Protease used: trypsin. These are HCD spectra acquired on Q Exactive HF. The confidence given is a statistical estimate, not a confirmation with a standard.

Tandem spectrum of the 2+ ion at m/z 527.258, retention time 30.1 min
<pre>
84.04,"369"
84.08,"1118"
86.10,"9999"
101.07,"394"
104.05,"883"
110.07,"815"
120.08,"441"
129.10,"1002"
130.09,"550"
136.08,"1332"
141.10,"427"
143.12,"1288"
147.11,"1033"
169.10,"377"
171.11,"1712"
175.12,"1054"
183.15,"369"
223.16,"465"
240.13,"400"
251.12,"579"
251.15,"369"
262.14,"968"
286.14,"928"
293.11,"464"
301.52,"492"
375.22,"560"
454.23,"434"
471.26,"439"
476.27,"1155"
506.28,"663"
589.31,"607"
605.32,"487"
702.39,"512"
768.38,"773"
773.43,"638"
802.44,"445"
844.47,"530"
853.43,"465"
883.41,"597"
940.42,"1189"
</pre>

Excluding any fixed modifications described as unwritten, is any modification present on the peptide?
No, nothing to report.

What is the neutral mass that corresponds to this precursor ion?
A neutral mass of 1052.501 Da follows from (m/z − 1.00728) × 2.

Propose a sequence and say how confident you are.
LGDYETLDK
Confidence: confident, 99%
Not ruled out: -

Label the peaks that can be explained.
imm. E-H2O: 84.04
imm. K-NH3: 84.08
imm. L/I: 86.10
y1-H2O: 129.10
y1-NH3: 130.09
imm. Y: 136.08
a2: 143.12
y1: 147.11
b2: 171.11
y2: 262.14
b3: 286.14
int. YE: 293.11
y3: 375.22
y4: 476.27
y5: 605.32
y6: 768.38
y8: 940.42

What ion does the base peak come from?
That peak, m/z 86.10, is imm. L/I: the immonium ion of leucine or isoleucine.

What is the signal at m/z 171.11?
The ion at m/z 171.11 is b2, corresponding to the first 2 residues (LG), charge 1+.

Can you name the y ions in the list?
y1, y2, y3, y4, y5, y6 and y8.